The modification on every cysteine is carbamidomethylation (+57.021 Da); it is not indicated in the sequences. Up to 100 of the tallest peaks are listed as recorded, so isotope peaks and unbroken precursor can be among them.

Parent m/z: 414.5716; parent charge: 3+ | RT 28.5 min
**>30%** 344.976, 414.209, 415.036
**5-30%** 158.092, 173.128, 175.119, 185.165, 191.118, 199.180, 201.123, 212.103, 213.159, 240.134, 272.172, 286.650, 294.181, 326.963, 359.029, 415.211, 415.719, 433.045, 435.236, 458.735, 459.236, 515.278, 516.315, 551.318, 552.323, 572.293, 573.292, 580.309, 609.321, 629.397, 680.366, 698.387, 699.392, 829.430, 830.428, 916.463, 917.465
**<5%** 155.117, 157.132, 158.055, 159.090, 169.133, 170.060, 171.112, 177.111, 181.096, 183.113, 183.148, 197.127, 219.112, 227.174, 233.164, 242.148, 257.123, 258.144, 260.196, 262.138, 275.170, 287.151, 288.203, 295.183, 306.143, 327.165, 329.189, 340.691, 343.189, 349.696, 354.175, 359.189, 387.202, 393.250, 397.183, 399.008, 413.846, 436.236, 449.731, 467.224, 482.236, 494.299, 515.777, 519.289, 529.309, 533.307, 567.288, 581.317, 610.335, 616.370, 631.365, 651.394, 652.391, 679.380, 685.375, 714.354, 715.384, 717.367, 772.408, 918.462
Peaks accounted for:
mz,ion
175.119,y1 +R
272.172,y2 +P
435.236,y3 +Y
572.293,y4 +H
286.650,y4++
685.375,y5 +I
343.189,y5++
772.408,y6 +S
829.430,y7 +G
916.463,y8 +S
458.735,y8++
515.278,y9++ +L
213.159,b2 +VL
158.092,y1-NH3
449.731,y8-H2O++
185.165,a2
240.134,int. LSG-H2O
258.144,int. LSG
287.151,y4++ iso1
436.236,y3 iso1
459.236,y8++ iso1
515.777,y9++ iso1
573.292,y4 iso1
830.428,y7 iso1
917.465,y8 iso1
918.462,y8 iso2
Proposed peptides: {"VLLSGSIHYPR": "possible, 50%", "VLISGSIHYPR": "possible, 50%"}

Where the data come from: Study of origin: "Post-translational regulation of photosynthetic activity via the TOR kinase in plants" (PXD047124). The sample was taken from Nicotiana benthamiana. Experimental condition: material: leaf; treatment: biotin labelling; time: 30 min; extract: streptavidin enrichment of biotinylated proteins. Proteins were subjected to digestion with trypsin. Fragmentation by HCD; spectra measured on Q Exactive.